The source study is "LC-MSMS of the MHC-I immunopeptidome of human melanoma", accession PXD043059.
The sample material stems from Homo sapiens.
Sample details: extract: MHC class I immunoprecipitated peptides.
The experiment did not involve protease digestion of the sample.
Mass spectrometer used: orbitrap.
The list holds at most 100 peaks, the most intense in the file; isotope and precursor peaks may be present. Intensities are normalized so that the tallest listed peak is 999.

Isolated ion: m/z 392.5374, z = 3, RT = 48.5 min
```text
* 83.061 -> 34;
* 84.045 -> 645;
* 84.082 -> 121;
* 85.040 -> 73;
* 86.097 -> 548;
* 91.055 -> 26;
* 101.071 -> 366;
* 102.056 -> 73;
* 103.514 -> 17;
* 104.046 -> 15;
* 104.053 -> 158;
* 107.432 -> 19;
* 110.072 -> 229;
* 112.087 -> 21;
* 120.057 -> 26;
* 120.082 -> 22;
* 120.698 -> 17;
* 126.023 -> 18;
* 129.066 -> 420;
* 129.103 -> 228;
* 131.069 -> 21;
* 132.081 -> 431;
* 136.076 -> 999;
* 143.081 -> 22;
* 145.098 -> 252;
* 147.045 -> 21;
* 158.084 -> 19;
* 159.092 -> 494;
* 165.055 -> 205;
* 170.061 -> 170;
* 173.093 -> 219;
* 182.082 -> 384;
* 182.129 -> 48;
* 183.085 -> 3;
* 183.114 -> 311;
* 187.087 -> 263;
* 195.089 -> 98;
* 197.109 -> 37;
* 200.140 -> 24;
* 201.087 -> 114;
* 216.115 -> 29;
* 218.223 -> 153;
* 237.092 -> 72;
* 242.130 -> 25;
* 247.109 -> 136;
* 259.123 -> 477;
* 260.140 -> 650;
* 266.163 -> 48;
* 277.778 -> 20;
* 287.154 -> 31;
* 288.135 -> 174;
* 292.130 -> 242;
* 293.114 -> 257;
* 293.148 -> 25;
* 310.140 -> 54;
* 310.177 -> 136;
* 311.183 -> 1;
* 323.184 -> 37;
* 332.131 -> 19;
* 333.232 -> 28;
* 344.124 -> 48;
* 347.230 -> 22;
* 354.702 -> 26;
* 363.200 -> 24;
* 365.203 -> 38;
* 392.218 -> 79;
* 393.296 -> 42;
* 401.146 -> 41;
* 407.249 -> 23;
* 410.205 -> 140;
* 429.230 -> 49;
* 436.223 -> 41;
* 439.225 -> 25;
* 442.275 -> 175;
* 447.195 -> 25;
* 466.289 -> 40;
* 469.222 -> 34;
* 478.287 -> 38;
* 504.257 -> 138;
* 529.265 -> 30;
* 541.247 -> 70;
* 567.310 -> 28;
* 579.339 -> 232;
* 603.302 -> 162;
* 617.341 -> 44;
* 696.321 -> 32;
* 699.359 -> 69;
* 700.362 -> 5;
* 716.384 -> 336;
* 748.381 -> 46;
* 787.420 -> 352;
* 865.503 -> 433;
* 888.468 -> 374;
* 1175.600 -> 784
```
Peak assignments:
m/z 84.05: immonium Q-17
m/z 86.10: immonium L/I
m/z 101.07: immonium Q
m/z 110.07: immonium H
m/z 112.09: immonium R-17
m/z 136.08: immonium Y
m/z 159.09: immonium W
m/z 182.08: y1
m/z 183.09: y1+i
m/z 260.14: a2
m/z 288.14: b2
m/z 292.13: y2-18
m/z 293.11: y2-17
m/z 310.14: y2
m/z 365.20: b6(2+)
m/z 407.25: int(LRH)
m/z 436.22: y7-17(2+)
m/z 442.28: int(TALR)
m/z 447.20: y3
m/z 478.29: int(ALRH)
m/z 529.27: y8-17(2+)
m/z 603.30: y4
m/z 699.36: y5-17
m/z 700.36: y5-17+i
m/z 716.38: y5
m/z 787.42: y6
m/z 888.47: y7
m/z 1175.60: p
Sequence: TWTALRHQY 0.99
Formula: C54H78N16O14; Calculated monoisotopic mass: 1174.5883 Da; Mass error: +1.7 ppm; Bond coverage: 7 of 8; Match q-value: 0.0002; Order not fixed by the main ion series: T1-W2